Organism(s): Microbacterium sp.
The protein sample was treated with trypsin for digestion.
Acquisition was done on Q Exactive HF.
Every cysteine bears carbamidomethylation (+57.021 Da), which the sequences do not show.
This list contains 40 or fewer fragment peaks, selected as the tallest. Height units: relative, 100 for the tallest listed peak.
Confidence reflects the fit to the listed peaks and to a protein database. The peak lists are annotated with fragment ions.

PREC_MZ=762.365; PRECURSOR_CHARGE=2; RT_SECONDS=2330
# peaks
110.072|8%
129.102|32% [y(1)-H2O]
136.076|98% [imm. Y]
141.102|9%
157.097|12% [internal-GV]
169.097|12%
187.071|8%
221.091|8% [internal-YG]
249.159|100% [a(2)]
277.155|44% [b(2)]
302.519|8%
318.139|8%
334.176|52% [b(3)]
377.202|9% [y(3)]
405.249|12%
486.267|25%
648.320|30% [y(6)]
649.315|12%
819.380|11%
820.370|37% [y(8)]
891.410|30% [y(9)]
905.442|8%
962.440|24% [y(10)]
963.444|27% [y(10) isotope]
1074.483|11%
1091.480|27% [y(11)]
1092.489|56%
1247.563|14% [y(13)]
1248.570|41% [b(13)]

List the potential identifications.
#1 LYGVEAAGDGVDTEK 99%

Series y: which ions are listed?
y3, y6, y8, y9, y10, y11 and y13.

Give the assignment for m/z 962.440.
The annotation at m/z 962.440 is y(10), which stands for the last 10 residues (AAGDGVDTEK), charge 1+.

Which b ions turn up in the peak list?
b2, b3 and b13.